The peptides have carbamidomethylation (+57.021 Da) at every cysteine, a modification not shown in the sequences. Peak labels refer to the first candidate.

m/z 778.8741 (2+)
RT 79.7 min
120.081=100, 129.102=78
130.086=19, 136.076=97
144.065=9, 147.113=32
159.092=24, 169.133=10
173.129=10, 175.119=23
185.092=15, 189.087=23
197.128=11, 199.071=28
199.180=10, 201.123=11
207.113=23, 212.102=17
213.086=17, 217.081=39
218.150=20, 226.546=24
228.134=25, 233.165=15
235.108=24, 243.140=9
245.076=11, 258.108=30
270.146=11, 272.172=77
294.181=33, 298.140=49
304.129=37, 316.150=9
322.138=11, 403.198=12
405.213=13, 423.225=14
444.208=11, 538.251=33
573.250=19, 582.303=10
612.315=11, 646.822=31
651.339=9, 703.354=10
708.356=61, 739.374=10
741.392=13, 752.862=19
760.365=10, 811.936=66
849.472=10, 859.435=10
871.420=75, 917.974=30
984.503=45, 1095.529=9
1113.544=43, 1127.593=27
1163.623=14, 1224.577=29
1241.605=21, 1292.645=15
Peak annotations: y1 at 147.113, y2 at 294.181, y3 at 423.225, y4 at 538.251, y5 at 651.339, y6 at 708.356, y7 at 871.420, y8 at 984.503, y9 at 1113.544, y10 at 1241.605, b2 at 217.081, b3 at 316.150, b4 at 444.208, b5 at 573.250, y1-H2O at 129.102, y1-NH3 at 130.086, y3-H2O at 405.213, y9-H2O at 1095.529, y10-NH3 at 1224.577, b2-H2O at 199.071, b3-H2O at 298.140, a2 at 189.087, int TV-CO at 173.129, int TV at 201.123, int VQ at 228.134, int DE at 245.076, int QE at 258.108, imm. F at 120.081, imm. Y at 136.076
Proposed peptides: {"DTVQEIYGIDEFK": "99%"}
Elemental formula: C70H105N15O25
Precursor mass error: -4.5 ppm
Intensity explained: 59%
Source protein: SnoaL-like domain-containing protein (Ferpe_1064, H9UCC8)
Position in protein: 51-63

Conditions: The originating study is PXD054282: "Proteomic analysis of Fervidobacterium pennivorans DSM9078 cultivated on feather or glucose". Organism(s): Fervidobacterium pennivorans DSM 9078. Conditions of this sample: strain: DSM 9078; genome: CP003260. Protease used: trypsin. Measured on Orbitrap Exploris 480.